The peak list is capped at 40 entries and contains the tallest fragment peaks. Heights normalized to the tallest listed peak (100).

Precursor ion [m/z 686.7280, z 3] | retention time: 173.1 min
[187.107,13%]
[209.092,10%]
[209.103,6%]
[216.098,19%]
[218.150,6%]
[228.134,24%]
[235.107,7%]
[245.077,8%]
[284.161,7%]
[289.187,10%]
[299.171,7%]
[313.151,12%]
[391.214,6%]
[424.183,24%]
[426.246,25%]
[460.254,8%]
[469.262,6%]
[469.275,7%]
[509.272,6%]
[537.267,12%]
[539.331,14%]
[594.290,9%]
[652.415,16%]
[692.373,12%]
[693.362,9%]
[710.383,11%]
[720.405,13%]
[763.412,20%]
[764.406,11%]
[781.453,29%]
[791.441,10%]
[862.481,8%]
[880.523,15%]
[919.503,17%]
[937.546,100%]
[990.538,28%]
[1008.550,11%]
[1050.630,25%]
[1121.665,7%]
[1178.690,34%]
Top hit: QPSQIGVAVGAIGVELLHAAK 0.99
Chemical formula: C92H156N26O27
Calculated monoisotopic mass: 2057.1633 Da
Cleavages seen: 13 of 20
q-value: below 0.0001
Species: Chlorobaculum tepidum
Fragment ions:
mz,ion
209.092,b2-NH3
209.103,int. HA
216.098,int. SQ
218.150,y2
228.134,int. GVA
289.187,y3
299.171,int. QIG
313.151,b3
424.183,b4-NH3
426.246,y4
469.275,y9²⁺
537.267,b5-NH3
539.331,y5
594.290,b6-NH3
652.415,y6
692.373,b7-H2O
693.362,b7-NH3
710.383,b7
763.412,b8-H2O
781.453,y7
862.481,b9-H2O
880.523,y8
919.503,b10-H2O
937.546,y9
990.538,b11-H2O
1008.550,b11
1050.630,y10
1121.665,y11
1178.690,y12

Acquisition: Organism(s): Chlorobaculum tepidum TLS. The sample: material: whole cell lysate; time: 40 hours post incubation. The proteins were cleaved with trypsin. Dissociation method: HCD.